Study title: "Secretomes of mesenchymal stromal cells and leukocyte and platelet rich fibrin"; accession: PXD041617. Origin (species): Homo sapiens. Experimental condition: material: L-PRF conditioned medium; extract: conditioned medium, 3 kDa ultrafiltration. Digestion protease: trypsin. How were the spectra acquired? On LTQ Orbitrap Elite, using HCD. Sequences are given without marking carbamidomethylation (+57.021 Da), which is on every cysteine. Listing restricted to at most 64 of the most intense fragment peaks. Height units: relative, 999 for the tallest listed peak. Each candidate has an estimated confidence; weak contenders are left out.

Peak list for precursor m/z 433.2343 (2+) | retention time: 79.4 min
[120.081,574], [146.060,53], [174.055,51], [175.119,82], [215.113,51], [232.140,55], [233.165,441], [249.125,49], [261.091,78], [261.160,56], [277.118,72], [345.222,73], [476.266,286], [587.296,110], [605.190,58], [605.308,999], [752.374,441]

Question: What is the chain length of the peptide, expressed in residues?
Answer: Number of residues: 7.

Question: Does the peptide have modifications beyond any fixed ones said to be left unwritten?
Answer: The answer is no.

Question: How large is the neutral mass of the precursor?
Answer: 864.454 Da, the result of (m/z minus 1.00728) times 2.

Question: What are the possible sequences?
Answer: LFEMLGR (99%)

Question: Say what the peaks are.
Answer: 120.081 -> immonium F; 175.119 -> y1; 215.113 -> y2-NH3; 232.140 -> y2; 233.165 -> a2; 249.125 -> int. FE-CO; 261.091 -> int. EM; 261.160 -> b2; 277.118 -> int. FE; 345.222 -> y3; 476.266 -> y4; 587.296 -> y5-H2O; 605.308 -> y5; 752.374 -> y6

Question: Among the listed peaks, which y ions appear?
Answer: y1, y2, y3, y4, y5 and y6.

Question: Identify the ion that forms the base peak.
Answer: m/z 605.308 is y5: the last 5 residues (EMLGR), charge 1+.

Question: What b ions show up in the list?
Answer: b2.

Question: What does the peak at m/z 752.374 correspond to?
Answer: At m/z 752.374: y6, corresponding to the last 6 residues (FEMLGR), charge 1+.